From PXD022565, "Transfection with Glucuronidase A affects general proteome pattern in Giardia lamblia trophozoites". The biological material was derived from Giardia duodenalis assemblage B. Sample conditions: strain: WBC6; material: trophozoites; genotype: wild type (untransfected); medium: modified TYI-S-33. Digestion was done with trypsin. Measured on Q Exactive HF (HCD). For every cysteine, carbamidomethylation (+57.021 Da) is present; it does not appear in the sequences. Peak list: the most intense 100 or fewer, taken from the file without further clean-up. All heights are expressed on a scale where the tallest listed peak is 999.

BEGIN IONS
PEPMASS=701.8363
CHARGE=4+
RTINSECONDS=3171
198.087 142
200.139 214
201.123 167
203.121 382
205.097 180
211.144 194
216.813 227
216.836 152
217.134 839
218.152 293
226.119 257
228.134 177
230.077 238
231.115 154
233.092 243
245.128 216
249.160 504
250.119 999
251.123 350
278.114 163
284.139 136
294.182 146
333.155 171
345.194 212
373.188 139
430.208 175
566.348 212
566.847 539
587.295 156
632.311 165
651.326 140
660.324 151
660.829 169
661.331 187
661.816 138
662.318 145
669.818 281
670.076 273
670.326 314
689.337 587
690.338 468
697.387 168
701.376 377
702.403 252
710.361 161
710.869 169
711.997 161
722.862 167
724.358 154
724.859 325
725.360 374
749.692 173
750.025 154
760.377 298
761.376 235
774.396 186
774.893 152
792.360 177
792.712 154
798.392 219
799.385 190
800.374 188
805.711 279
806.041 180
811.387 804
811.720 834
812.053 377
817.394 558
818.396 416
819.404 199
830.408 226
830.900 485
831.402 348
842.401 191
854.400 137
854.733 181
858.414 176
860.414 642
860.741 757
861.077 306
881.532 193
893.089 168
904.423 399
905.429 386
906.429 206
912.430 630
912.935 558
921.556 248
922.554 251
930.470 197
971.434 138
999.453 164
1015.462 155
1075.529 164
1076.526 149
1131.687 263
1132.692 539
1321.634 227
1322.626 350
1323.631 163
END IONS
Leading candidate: AGPFGQIFRPDNFVFGQSGAGNNWAK with a sodium ion in place of a proton (+21.982 Da) (unlocalised)
Confidence: 90%
Source protein: Tubulin beta chain (QR46_4886, A0A132NM57)
Taxon: Giardia duodenalis
Precursor neutral mass: 2803.316 Da
Annotated peaks:
- y2 +AK, 218.152
- y5 +NNW, 632.311
- y6 +G, 689.337
- y7 +A, 760.377
- y8 +G, 817.394
- y9 +S, 904.423
- y19 3+, 711.997
- y20 3+ +I, 749.692
- y22 3+ +GQ, 811.387
- y23 3+ +F, 860.414
- b3 +AGP, 226.119
- b4 +F, 373.188
- b5 +G, 430.208
- b12, 1322.626
- b12 2+, 661.816
- b15 2+ +FVF, 858.414
- y2-H2O, 200.139
- y2-NH3, 201.123
- y8-NH3, 800.374
- y10-NH3, 1015.462
- a4, 345.194
- FGQ internal, 333.155
- b12 2+ 13C, 662.318
- y6 13C, 690.338
- y20 3+ 13C, 750.025
- y7 13C, 761.376
- y22 3+ 13C, 811.720
- y22 3+ 13C2, 812.053
- y8 13C, 818.396
- y8 13C2, 819.404
- y23 3+ 13C, 860.741
- y23 3+ 13C2, 861.077
- y9 13C, 905.429
- y9 13C2, 906.429
- b12 13C, 1323.631